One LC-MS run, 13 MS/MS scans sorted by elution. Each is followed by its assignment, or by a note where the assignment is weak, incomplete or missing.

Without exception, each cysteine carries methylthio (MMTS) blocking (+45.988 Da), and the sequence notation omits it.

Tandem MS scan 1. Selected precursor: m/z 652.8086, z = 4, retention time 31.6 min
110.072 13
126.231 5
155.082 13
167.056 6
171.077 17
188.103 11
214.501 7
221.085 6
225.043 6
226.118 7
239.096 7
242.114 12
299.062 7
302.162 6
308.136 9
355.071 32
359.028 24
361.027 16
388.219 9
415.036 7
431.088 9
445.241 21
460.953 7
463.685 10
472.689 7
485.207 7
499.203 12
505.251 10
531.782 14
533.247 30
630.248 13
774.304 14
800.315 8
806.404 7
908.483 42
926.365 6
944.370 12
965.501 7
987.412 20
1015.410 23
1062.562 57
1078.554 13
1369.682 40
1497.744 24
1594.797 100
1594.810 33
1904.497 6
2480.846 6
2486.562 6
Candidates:
- GDRGENGSP[+15.9949]GAPGAP[+15.9949]GHPGPP[+15.9949]GPVGPSGK (prob. 25%)
- GDRGENGSPGAP[+15.9949]GAP[+15.9949]GHPGPP[+15.9949]GPVGPSGK (prob. 5%)
Same sequence; the site is what is uncertain.
Observed mass: 2607.205 Da
Interpreted peaks (top candidate): 388.219 is y4+, 445.241 is y5+, 908.483 is y10+, 965.501 is y11+, 1062.562 is y12+, 531.782 is y12++, 1369.682 is y15+, 1497.744 is y17+, 1594.797 is y18+, 926.365 is b10-NH3+, 463.685 is b10-NH3++, 499.203 is b11-NH3++, 155.082 is int(PG), 171.077 is int(P[+15.9949]G), 226.118 is int(GAP), 242.114 is int(P[+15.9949]GA), 308.136 is int(P[+15.9949]GH), 533.247 is int(PGAP[+15.9949]GH), 110.072 is imm H

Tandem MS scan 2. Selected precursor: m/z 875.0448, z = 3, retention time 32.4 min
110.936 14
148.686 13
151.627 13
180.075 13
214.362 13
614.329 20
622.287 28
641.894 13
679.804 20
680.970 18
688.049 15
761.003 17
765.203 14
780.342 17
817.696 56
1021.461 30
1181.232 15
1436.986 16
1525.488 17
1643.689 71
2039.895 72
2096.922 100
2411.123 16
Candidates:
- GDP[+15.9949]GP[+15.9949]SGPP[+15.9949]GIP[+15.9949]GDDGERGDDGEVGPR (prob. 15%)
- GDP[+15.9949]GPSGP[+15.9949]P[+15.9949]GIP[+15.9949]GDDGERGDDGEVGPR (prob. 15%)
Same sequence; the site is what is uncertain.
Observed mass: 2622.113 Da
Interpreted peaks (top candidate): 614.329 is y6+, 622.287 is y12++, 679.804 is y13++, 1643.689 is y16+, 817.696 is y25+++

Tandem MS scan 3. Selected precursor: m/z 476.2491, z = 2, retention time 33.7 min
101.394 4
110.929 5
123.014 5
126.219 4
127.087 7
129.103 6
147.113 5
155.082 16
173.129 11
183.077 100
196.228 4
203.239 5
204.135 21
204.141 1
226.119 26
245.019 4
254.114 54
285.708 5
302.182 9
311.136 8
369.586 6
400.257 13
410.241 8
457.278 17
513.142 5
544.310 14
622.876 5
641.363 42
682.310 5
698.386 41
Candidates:
- [+27.9949]-GPAGPSGPVGK (prob. 90%)
Taxon: Mus musculus
Observed mass: 950.484 Da
Residues whose order the peaks leave open: G1-P2, P8-V9
Interpreted peaks: 147.113 is y1+, 204.135 is y2+, 400.257 is y4+, 457.278 is y5+, 544.310 is y6+, 641.363 is y7+, 698.386 is y8+, 183.077 is b2+, 254.114 is b3+, 311.136 is b4+, 129.103 is y1-H2O+, 155.082 is a2+, 226.119 is a3+

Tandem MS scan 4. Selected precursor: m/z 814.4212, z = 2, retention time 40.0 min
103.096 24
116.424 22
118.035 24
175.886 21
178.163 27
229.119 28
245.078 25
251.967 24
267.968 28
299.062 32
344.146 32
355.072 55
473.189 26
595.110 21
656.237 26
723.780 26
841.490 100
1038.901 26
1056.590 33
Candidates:
- [+27.9949]-SLDEVSQPAQELKR (prob. 35%)
Observed mass: 1626.828 Da
Interpreted peaks: 841.490 is y7+, 1056.590 is y9+, 229.119 is b2+, 344.146 is b3+, 473.189 is b4+

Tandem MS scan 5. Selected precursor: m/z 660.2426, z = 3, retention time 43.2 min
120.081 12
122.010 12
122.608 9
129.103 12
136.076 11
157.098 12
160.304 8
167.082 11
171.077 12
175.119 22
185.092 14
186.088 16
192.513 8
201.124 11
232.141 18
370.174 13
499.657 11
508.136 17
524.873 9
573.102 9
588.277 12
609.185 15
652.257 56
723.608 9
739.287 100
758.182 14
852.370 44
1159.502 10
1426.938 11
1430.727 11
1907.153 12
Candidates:
- PNM[+15.9949]CTCPSGQISPSCGSR (prob. 50%)
- P[+15.9949]NMCTCPSGQISPSCGSR (prob. 40%)
Same sequence; the site is what is uncertain.
Taxon: Mus musculus
Observed mass: 1977.706 Da
Interpreted peaks (top candidate): 175.119 is y1+, 652.257 is y6+, 739.287 is y7+, 852.370 is y8+, 508.136 is b4+, 609.185 is b5+, 758.182 is b6+, 157.098 is int(PS-CO), 167.082 is int(PS-H2O), 185.092 is int(PS), 186.088 is int(GQ), 201.124 is int(IS), 370.174 is int(PSGQ)

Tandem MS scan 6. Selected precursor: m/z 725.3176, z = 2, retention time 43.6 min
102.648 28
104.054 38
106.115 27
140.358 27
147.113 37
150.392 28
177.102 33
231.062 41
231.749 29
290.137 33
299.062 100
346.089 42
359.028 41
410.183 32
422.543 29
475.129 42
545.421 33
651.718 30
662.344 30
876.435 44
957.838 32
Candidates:
- [+27.9949]-SDDEVDDSAVELK (prob. 40%)
Observed mass: 1448.621 Da
Interpreted peaks: 147.113 is y1+, 876.435 is y8+, 231.062 is b2+, 346.089 is b3+, 475.129 is b4+

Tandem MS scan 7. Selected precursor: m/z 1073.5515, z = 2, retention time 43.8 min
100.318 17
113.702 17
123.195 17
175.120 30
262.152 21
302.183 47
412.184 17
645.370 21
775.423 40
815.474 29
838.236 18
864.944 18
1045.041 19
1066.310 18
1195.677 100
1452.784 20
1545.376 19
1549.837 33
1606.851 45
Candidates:
- GP[+15.9949]P[+15.9949]GAQGPP[+15.9949]GSP[+15.9949]GPLGIAGLTGAR (prob. 35%)
Observed mass: 2145.088 Da
Interpreted peaks: 175.120 is y1+, 645.370 is y7+, 815.474 is y9+, 1195.677 is y13+, 1452.784 is y16+, 1549.837 is y17+, 775.423 is y17++, 1606.851 is y18+, 1045.041 is y23++, 412.184 is b5+

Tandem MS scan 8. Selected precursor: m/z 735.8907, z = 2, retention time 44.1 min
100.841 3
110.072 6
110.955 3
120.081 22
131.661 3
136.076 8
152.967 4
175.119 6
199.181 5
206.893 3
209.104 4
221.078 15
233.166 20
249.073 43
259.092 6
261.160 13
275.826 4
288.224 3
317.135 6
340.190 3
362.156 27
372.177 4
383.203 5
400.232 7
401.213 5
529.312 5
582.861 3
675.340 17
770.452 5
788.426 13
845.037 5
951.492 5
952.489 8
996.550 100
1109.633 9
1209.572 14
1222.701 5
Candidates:
- CVILPEIQKPER (prob. 90%)
Taxon: Mus musculus
Observed mass: 1469.767 Da
Residues whose order the peaks leave open: C1-V2, P5-E6, I7-Q8, P10-E11
Interpreted peaks: 175.119 is y1+, 401.213 is y3+, 529.312 is y4+, 770.452 is y6+, 996.550 is y8+, 1109.633 is y9+, 1222.701 is y10+, 249.073 is b2+, 362.156 is b3+, 383.203 is y3-H2O+, 221.078 is a2+, 340.190 is int(LPE)

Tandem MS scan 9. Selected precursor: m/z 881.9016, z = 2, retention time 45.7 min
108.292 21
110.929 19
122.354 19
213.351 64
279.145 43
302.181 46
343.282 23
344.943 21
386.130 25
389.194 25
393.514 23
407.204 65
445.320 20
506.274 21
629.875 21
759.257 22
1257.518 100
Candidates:
- [+27.9949]-LHQVSPVDSGEYVCR (prob. 30%)
Observed mass: 1761.789 Da
Interpreted peaks: 1257.518 is y11+, 279.145 is b2+, 407.204 is b3+, 506.274 is b4+, 389.194 is b3-H2O+

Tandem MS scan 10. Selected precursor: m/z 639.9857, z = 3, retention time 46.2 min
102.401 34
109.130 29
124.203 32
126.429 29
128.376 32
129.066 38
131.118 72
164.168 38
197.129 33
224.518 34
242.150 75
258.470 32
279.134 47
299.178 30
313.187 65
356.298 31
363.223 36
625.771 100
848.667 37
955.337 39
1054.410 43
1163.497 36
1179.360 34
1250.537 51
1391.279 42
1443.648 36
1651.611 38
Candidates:
- LQQALLPVVDYEHCSR picked at isotope +1 (prob. 90%)
Observed mass: 1916.935 Da (M+1 peak)
Residues whose order the peaks leave open: L1-Q2, Q3-L6, P7-V8, D10-R16
Interpreted peaks: 955.337 is y7+, 1054.410 is y8+, 1250.537 is y10+, 625.771 is y10++, 242.150 is b2+, 313.187 is int(QAL)

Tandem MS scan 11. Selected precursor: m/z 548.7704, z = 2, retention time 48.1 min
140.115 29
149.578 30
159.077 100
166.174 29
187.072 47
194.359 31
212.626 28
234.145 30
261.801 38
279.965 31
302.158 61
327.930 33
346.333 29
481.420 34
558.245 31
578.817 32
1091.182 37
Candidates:
- GTLDSSDSVSK picked at isotope +1 (prob. 35%)
Observed mass: 1095.526 Da (M+1 peak)
Interpreted peaks: 234.145 is y2+, 159.077 is b2+

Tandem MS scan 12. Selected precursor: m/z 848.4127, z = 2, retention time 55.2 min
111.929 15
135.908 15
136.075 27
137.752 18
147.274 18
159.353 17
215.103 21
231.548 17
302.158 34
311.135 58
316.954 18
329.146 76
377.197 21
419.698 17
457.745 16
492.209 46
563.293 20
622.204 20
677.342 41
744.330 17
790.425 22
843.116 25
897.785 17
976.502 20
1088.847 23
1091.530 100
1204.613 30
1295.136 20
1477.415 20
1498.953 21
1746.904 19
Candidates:
- [+27.9949]-VSNYIDWINSVMAR (prob. 90%)
Taxon: Mus musculus
Observed mass: 1694.811 Da
Residues whose order the peaks leave open: V1-S2, S10-V11, M12-R14
Interpreted peaks: 377.197 is y3+, 563.293 is y5+, 677.342 is y6+, 790.425 is y7+, 976.502 is y8+, 1091.530 is y9+, 1204.613 is y10+, 215.103 is b2+, 329.146 is b3+, 492.209 is b4+, 311.135 is b3-H2O+, 136.075 is imm Y

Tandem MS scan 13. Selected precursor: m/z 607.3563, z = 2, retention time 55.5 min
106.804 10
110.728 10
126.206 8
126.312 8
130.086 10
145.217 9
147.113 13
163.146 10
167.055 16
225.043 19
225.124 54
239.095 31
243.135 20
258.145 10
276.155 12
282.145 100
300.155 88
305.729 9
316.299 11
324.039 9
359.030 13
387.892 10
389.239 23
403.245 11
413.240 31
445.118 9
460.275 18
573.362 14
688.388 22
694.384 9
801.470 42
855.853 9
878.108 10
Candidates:
- [+27.9949]-LTGLLDLALEK (prob. 90%)
Observed mass: 1212.698 Da
Residues whose order the peaks leave open: L1-T2
Interpreted peaks: 147.113 is y1+, 276.155 is y2+, 389.239 is y3+, 460.275 is y4+, 573.362 is y5+, 688.388 is y6+, 801.470 is y7+, 243.135 is b2+, 300.155 is b3+, 413.240 is b4+, 130.086 is y1-NH3+, 258.145 is y2-H2O+, 225.124 is b2-H2O+, 282.145 is b3-H2O+

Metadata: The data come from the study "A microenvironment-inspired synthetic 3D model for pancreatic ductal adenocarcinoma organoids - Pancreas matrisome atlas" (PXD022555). organism=Mus musculus. Atlas of the normal mouse pancreas matrisome, built to inform a synthetic 3D matrix for pancreatic ductal adenocarcinoma organoids. Extracellular matrix proteins from normal pancreata of 10 C57BL/6 mice were profiled by label-free LC-MS/MS. Recorded for this sample: strain: C57BL/6; material: pancreas; health: normal; extract: extracellular matrix proteins. Protein digestion was performed with trypsin. Instrument for these spectra: Q Exactive HF-X.